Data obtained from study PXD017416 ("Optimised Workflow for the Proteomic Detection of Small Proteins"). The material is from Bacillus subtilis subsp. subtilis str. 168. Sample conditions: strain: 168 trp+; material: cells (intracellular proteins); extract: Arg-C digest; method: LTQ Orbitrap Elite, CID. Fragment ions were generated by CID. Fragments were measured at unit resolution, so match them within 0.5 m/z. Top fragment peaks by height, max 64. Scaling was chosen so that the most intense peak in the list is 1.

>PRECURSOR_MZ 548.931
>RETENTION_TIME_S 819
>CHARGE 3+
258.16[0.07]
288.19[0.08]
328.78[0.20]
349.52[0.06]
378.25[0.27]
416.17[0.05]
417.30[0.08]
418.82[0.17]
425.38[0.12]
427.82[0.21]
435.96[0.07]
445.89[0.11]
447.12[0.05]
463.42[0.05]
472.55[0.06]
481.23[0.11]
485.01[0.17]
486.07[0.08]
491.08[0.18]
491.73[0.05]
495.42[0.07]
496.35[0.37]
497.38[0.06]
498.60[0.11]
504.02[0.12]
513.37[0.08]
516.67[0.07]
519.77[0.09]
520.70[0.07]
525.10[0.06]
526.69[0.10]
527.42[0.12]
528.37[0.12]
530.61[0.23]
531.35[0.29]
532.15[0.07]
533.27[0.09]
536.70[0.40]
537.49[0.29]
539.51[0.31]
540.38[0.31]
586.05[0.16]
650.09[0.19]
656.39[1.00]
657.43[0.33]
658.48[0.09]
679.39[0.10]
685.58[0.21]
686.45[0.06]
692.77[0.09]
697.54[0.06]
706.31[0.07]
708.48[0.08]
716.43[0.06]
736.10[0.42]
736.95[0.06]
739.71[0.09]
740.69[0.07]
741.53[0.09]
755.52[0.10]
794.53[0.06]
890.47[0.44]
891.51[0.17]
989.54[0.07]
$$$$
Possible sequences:
1. SSTAKDANDVC(cam)AHIR, 0.99
Modifications: carbamidomethylation on C11
Explained intensity: 48%
Bonds covered: 10 of 14
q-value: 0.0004
Protein's organism: Bacillus subtilis
Neutral mass: 1643.771 Da
Order not shown by the fragments: S1-T3, A7-N8, I14-R15
Peak annotations: 258.16 (b3-H2O) | 288.19 (y2) | 378.25 (y6++) | 425.38 (y3) | 435.96 (y7++) | 445.89 (b9++) | 491.08 (y13+++ or b14+++) | 495.42 (b10++) | 496.35 (y4) | 497.38 (y4 13C) | 528.37 (y9++) | 586.05 (y10++) | 650.09 (y11++) | 656.39 (y5) | 657.43 (y5 13C) | 679.39 (b13++) | 685.58 (y12++) | 736.10 (y13++ or b14++) | 755.52 (y6) | 890.47 (b9) | 891.51 (b9 13C) | 989.54 (b10)